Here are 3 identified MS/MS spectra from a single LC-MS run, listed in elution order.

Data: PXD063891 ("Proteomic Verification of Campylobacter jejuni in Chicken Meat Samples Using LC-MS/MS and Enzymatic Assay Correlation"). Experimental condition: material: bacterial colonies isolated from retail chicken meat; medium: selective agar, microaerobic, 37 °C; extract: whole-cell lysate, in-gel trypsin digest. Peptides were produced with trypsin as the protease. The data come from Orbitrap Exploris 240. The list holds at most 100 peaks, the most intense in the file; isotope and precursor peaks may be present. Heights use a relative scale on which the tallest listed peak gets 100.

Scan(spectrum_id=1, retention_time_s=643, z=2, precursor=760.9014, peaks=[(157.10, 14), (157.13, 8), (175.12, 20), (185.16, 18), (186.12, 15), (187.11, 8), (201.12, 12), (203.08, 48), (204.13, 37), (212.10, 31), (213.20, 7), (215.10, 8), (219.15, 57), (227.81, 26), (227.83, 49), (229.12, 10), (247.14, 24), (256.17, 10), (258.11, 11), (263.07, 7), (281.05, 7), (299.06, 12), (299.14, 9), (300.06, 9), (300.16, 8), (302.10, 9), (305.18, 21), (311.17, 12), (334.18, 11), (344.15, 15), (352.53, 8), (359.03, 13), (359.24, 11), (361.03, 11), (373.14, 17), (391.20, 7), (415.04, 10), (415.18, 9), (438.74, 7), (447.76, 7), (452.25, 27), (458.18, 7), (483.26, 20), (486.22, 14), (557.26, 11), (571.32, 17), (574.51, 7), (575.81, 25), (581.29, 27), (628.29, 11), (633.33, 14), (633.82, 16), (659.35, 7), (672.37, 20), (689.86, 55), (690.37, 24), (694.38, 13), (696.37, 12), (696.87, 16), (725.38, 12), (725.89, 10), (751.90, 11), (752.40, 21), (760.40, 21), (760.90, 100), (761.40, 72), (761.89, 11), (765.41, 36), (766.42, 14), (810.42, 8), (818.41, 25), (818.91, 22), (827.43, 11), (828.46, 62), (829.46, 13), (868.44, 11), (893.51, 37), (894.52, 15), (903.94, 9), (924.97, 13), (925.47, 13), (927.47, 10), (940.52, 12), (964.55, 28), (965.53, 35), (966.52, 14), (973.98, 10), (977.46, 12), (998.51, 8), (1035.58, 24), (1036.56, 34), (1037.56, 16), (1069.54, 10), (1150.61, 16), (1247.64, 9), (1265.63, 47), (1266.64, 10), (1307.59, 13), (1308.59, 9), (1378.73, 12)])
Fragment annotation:
- y2, 204.13
- y3, 305.18
- y4, 452.25
- y5, 581.29
- y6, 694.38
- y7, 765.41
- y8, 893.51
- y9, 964.55
- y10, 1035.58
- y11, 1150.61
- y11(2+), 575.81
- y12, 1265.63
- y12(2+), 633.33
- y13, 1378.73
- y13(2+), 689.86
- y14(2+), 725.38
- b3, 256.17
- b5, 486.22
- b6, 557.26
- b7, 628.29
- b9, 827.43
- b10, 940.52
- b11, 1069.54
- y2-H2O, 186.12
- y2-NH3, 187.11
- precursor-H2O(2+), 751.90
- precursor-NH3(2+), 752.40
- precursor(2+), 760.90
- internal-DAA, 258.11
- internal-ALD, 300.16
- internal-DDA, 302.10
- internal-LDD, 344.15
- internal-DDAA, 373.14
- internal-ALDD, 415.18
- y12(2+) 13C, 633.82
- y13(2+) 13C, 690.37
- y14(2+) 13C, 725.89
- precursor(2+) 13C, 761.40
- y7 13C, 766.42
- y8 13C, 894.52
- y12 13C, 1266.64
Possible identities:
- AALDDAAKAIEFTGK [0.99]
Formula: C67H109N17O23
Explained intensity: 48%
Neutral mass: 1519.788 Da

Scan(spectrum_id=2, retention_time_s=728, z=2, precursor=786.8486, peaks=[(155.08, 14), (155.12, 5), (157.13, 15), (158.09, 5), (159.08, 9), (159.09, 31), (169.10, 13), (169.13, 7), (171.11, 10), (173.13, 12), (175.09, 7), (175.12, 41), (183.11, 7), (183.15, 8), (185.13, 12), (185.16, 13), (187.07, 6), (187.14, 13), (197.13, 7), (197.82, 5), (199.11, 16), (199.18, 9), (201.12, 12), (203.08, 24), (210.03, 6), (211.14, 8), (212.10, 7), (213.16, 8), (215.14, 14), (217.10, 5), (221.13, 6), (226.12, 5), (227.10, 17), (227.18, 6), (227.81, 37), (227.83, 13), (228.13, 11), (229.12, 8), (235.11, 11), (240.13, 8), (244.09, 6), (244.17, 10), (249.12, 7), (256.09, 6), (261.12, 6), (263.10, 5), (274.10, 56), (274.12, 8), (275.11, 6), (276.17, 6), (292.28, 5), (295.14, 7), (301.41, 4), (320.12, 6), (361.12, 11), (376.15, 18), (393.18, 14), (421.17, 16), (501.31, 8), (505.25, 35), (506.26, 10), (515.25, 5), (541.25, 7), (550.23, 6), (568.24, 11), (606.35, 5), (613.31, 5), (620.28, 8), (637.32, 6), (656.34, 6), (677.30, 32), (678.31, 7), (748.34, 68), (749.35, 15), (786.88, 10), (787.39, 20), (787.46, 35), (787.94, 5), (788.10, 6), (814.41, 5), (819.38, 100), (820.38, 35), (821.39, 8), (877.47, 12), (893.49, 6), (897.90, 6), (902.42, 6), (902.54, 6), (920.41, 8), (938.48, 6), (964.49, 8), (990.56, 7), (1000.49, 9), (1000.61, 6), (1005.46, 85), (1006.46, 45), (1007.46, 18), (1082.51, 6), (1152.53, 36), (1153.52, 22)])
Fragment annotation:
- y1, 175.12
- y4, 505.25
- y5, 620.28
- y6, 677.30
- y7, 748.34
- y8, 819.38
- y9, 1005.46
- y10, 1152.53
- b2, 159.08
- b3, 274.10
- b4, 421.17
- b5, 568.24
- y1-NH3, 158.09
- b3-H2O, 256.09
- b5-H2O, 550.23
- a4, 393.18
- internal-MA, 203.08
- internal-DF-CO, 235.11
- internal-DQ, 244.09
- internal-DF, 263.10
- internal-FF, 295.14
- internal-GDF, 320.12
- imm. W, 159.09
- b3 13C, 275.11
- y4 13C, 506.26
- y7 13C, 749.35
- y8 13C, 820.38
- y8 13C2, 821.39
- y9 13C, 1006.46
- y9 13C2, 1007.46
- y10 13C, 1153.52
Possible identities:
- TGDFFWAAGDQMAR [0.99]
Formula: C70H97N19O21S
Explained intensity: 55%
Neutral mass: 1571.683 Da

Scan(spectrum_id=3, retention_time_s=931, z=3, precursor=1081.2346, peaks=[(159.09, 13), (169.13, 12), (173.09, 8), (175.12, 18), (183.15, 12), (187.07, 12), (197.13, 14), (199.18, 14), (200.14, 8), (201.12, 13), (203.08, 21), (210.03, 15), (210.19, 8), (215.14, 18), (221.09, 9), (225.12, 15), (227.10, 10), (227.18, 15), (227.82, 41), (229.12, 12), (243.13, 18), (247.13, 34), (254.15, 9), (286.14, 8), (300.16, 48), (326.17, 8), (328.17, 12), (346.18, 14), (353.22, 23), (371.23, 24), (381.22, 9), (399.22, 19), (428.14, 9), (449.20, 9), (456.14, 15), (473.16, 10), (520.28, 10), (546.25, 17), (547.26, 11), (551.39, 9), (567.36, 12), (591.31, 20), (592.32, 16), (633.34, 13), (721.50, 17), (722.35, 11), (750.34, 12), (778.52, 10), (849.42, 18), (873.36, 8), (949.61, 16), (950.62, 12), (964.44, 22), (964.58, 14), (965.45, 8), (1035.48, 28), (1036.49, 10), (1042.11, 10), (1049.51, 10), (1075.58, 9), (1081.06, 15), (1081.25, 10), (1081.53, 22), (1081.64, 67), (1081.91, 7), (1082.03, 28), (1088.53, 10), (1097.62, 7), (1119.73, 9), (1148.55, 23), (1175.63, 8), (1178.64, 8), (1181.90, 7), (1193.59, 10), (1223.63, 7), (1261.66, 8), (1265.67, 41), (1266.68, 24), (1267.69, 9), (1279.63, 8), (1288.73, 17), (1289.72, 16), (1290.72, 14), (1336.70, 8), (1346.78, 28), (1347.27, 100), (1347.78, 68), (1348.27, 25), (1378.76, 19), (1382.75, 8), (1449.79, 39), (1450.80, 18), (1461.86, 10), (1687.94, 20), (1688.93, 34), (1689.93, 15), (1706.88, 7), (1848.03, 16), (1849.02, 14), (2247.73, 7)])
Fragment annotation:
- y2, 247.13
- y10, 1049.51
- b2, 243.13
- b3, 300.16
- b4, 399.22
- b9, 949.61
- b19, 1848.03
- y2-H2O, 229.12
- y12-H2O, 1279.63
- b2-H2O, 225.12
- b4-H2O, 381.22
- b7-H2O(2+), 353.22
- a2, 215.14
- a4, 371.23
- internal-GVP, 254.15
- internal-VDA, 286.14
- internal-PFT-H2O, 328.17
- internal-PFT, 346.18
- internal-FTAE, 449.20
- internal-PFTAE, 546.25
- internal-PVKLI, 551.39
- internal-PFTAE 13C, 547.26
- b9 13C, 950.62
- b19 13C, 1849.02
Possible identities:
- ELGVPVKLIGLGEGADDLAPFTAEGFVDALLD [0.90]
Formula: C148H233N33O48
Explained intensity: 23%
Neutral mass: 3240.682 Da